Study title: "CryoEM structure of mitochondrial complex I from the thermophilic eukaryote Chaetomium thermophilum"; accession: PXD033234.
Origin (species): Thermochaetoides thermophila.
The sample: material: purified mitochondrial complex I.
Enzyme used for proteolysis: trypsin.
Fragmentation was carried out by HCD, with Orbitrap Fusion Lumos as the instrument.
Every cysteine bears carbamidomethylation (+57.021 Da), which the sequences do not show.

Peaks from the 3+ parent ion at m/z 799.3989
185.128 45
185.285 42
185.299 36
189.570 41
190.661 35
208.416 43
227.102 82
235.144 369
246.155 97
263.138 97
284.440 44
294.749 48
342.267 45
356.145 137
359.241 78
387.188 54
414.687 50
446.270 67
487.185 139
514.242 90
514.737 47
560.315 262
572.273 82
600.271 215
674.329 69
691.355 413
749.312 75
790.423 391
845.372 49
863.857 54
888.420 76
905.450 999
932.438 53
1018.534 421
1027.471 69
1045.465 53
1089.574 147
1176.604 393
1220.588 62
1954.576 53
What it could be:
* VYPEEMISTGISAIDVMNSIAR | 0.99
Molecular formula: C103H170N26O35S2; Monoisotopic mass: 2395.1763 Da; Mass error: -0.6 ppm; Bond coverage: 12 of 21; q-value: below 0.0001; Protein: Vacuolar proton pump subunit B (CTHT_0005300, G0RY39); Taxon: Chaetomium thermophilum; Observed mass: 2395.175 Da; Residues whose order the peaks leave open: V1-Y2, P3-M6, I7-I11, A21-R22
Ions assigned:
- 185.128: int AI
- 227.102: int PE
- 235.144: a2
- 246.155: y2
- 263.138: b2
- 356.145: int PEE
- 359.241: y3
- 387.188: int SAID
- 446.270: y4
- 487.185: int PEEM
- 560.315: y5
- 600.271: b5-H2O
- 674.329: y6-NH3
- 691.355: y6
- 749.312: b6
- 790.423: y7
- 888.420: y8-NH3
- 905.450: y8
- 1018.534: y9
- 1089.574: y10
- 1176.604: y11
- 1220.588: b11